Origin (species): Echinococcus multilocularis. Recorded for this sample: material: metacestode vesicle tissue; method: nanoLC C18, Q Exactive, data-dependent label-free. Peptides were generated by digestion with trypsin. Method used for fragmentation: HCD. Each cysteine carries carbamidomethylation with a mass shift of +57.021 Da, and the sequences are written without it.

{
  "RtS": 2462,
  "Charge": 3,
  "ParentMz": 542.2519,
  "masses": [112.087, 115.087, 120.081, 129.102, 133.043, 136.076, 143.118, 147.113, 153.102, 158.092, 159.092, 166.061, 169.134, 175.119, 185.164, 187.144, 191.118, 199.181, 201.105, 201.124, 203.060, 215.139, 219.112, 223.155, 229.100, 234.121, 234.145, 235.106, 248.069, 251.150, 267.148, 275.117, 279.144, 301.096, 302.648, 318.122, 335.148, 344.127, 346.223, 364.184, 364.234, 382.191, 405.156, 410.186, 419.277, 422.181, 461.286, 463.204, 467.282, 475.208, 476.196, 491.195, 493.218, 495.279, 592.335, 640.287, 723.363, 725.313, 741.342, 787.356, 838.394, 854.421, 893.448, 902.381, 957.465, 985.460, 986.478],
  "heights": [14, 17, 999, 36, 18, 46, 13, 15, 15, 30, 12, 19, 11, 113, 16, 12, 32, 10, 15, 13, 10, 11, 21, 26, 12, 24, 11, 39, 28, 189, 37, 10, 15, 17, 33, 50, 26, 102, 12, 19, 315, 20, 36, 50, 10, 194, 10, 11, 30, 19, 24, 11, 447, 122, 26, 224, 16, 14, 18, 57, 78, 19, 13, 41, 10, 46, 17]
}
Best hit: LHLMPMDFFASCR
Estimated probability: 0.99
Lower-ranked matches: none in contention
PTMs: only the fixed ones | Chemical formula: C72H109N19O18S3 | Monoisotopic mass: 1623.7360 Da | Backbone bonds with an ion: 10 of 12 | Protein: Leukotriene A 4 hydrolase (EmuJ_000972400, A0A068YFE2) | Position in protein: 53-65 | Protein's organism: Echinococcus multilocularis | Measured neutral mass: 1623.734 Da | Order taken from the database: L1-H2, P5-M6
Peak annotations:
112.09 → Imm-R-NH3
120.08 → Imm-F
133.04 → Imm-C(cam)
158.09 → y1-NH3
175.12 → y1
191.12 → internal-FA-CO
201.11 → internal-MP-CO
219.11 → internal-FA
223.16 → a2
229.10 → internal-MP
248.07 → internal-SC
251.15 → b2
318.12 → y2-NH3
335.15 → y2
344.13 → internal-PMD
346.22 → b3-H2O
364.23 → b3
382.19 → internal-HLM
405.16 → y3-NH3
422.18 → y3
467.28 → a4
475.21 → y4-H2O
476.20 → y4-NH3
491.20 → internal-PMDF
493.22 → y4
495.28 → b4
640.29 → y5
723.36 → b6
787.36 → y6
838.39 → b7
902.38 → y7
957.47 → a8
985.46 → b8